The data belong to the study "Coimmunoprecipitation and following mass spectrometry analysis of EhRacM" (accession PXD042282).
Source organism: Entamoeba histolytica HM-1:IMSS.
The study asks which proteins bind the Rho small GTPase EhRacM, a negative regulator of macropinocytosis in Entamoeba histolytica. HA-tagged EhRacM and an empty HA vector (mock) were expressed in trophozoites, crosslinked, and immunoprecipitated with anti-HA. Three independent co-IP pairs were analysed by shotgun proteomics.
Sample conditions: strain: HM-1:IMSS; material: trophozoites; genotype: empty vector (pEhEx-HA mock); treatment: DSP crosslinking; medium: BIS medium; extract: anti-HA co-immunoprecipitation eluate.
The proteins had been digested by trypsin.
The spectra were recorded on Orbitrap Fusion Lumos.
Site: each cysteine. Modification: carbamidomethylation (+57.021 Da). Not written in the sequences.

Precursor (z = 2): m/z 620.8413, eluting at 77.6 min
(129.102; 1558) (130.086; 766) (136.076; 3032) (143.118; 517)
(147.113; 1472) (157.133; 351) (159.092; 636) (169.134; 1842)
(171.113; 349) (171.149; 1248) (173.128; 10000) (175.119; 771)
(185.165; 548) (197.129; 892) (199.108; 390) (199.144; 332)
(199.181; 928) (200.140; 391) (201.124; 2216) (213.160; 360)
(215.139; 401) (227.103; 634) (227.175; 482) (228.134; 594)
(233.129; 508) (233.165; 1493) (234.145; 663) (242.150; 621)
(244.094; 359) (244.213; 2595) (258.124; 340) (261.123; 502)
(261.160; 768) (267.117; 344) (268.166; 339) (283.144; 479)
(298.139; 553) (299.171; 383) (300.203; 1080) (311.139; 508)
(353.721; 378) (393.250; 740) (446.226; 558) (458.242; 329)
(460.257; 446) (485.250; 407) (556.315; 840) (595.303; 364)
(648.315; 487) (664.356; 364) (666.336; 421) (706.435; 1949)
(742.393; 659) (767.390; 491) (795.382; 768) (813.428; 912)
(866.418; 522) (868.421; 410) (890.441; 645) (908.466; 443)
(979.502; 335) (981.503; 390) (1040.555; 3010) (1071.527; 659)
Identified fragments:
129.10: y1-H2O
130.09: y1-NH3
136.08: imm(Y)
143.12: int GL-CO
147.11: y1
159.09: imm(W)
171.11: int GL
173.13: a2
201.12: b2
228.13: int GGL
242.15: int GLA
258.12: int AW
283.14: int YF-CO
299.17: int GGLA
311.14: int YF
393.25: y3
556.32: y4
742.39: y5
813.43: y6
1040.56: y9
Shortlist:
  TVGGLAWYFVK [99%]
Mods: none; Precursor error: +2.3 ppm; Protein match: Ral GTPase-activating protein subunit alpha/beta N-terminal domain-containing protein (EHI_166480, C4M7F4); Residues: 536-546; Organism: Entamoeba histolytica